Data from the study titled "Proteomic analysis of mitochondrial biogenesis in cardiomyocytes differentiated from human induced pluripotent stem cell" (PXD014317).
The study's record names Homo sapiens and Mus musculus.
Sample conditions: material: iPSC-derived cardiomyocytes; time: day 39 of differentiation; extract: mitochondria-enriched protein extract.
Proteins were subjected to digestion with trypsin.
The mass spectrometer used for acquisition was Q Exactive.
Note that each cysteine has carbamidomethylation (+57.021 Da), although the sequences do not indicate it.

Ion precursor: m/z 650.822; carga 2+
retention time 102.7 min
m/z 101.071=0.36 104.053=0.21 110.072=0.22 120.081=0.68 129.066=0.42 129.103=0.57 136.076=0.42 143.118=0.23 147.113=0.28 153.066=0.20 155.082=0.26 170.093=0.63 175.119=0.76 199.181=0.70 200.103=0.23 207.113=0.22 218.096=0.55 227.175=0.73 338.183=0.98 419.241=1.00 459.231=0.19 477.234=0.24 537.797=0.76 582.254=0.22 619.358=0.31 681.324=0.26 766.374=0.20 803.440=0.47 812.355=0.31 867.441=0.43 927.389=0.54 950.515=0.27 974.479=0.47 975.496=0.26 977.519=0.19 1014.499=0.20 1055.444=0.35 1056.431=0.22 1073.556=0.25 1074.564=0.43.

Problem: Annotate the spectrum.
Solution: 175.119 y1 +R; 419.241 y3 +PF; 619.358 y5 +TV; 867.441 y7 +TM(+15.99); 129.066 b2 +AG; 200.103 b3 +A; 803.440 y7-CH4SO; 950.515 y8-CH4SO; 101.071 a2; 104.053 imm(M); 120.081 imm(F)

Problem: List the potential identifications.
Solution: AGASFTM(+15.99)TVPFR
Posterior probability: 99%
Apparently also in the isolation window: NMQDMVEDYR/2 at m/z 650.77, with 338.183 y2; 582.254 y4; 681.324 y5; 927.389 y7; 1055.444 y8